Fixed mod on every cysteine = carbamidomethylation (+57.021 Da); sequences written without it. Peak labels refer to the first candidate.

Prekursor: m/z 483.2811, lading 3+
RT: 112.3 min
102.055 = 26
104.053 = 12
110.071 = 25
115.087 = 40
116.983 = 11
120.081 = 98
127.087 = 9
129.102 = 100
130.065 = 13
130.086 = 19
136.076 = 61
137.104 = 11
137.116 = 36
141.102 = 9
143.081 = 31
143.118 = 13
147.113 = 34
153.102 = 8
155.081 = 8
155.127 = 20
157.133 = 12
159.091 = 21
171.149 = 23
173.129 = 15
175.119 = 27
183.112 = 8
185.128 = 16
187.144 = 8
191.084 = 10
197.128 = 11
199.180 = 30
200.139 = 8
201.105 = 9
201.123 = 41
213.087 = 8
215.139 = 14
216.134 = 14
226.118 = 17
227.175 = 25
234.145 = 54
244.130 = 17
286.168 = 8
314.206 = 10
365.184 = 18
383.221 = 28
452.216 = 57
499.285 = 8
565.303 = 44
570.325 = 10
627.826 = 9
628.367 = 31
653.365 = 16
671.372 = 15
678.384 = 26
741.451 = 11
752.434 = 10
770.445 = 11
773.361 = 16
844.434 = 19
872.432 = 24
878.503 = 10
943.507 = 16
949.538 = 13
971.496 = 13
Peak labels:
147.113  y1
234.145  y2
365.184  y3
452.216  y4
565.303  y5
678.384  y6
878.503  y8
949.538  y9
143.081  b2
499.285  b5
570.325  b6
671.372  b7
770.445  b8
129.102  y1-H2O
130.086  y1-NH3
216.134  y2-H2O
752.434  b8-H2O
115.087  a2
314.206  internal TVL
104.053  immonium M
Leading candidate: AALDKATVLLSMSK (99%)
Chemical formula: C63H114N16O20S
Intensity explained: 38%
Backbone bonds with an ion: 10 of 13
Protein: Programmed cell death protein 4 (PDCD4, Q53EL6)
Residues whose order the peaks leave open: L3-K5

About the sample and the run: The sample comes from Homo sapiens. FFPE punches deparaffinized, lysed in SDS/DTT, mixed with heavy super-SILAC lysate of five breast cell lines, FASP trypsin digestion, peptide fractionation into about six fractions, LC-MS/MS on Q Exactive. The sample: material: breast tumour tissue (FFPE) spiked with super-SILAC mix. Digestion of the proteins employed trypsin. The peptide ions were fragmented by HCD.